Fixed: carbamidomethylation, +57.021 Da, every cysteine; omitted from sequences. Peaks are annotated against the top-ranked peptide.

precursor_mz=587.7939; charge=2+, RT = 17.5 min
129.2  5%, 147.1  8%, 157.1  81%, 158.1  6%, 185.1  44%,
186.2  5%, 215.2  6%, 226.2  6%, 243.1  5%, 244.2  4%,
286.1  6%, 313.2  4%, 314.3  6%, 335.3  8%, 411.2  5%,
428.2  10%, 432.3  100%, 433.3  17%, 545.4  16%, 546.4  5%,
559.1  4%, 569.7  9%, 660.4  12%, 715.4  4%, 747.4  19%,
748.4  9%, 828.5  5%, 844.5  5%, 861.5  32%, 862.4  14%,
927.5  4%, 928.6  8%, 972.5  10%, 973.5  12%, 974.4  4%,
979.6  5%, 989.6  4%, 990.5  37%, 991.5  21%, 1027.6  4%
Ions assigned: {"129.2": "y1-H2O", "147.1": "y1", "157.1": "a2", "185.1": "b2", "286.1": "a3", "314.3": "b3", "335.3": "y3", "411.2": "b4-NH3", "428.2": "b4", "432.3": "y4", "433.3": "y4 iso1", "545.4": "y5", "546.4": "y5 iso1", "660.4": "y6", "715.4": "a7", "747.4": "y7", "748.4": "y7 iso1", "844.5": "y8-NH3", "861.5": "y8", "862.4": "y8 iso1", "972.5": "y9-H2O", "973.5": "y9-NH3", "974.4": "y9-NH3 iso1", "990.5": "y9", "991.5": "y9 iso1"}
Top candidate: ALENSDIPGMK (confidence 99%)
Modified residues: none
Molecular formula: C49H83N13O18S
Calculated mass: 1173.5700 Da
Precursor error: +2.8 ppm
Bond coverage: 8 of 10
Protein: Large ribosomal subunit protein uL10 (rpl10, A9A578)
Precursor neutral mass: 1173.573 Da

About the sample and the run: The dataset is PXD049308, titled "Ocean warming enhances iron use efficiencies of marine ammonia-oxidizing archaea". Sampled organism(s): Nitrosopumilus maritimus SCM1. Recorded for this sample: strain: SCM1; material: whole cells; medium: trace metal clean medium with 1 mM ammonia. Proteins were proteolysed with trypsin. The mass spectrometer used for acquisition was Orbitrap Fusion. MS2 resolution: low (0.5 m/z tolerance).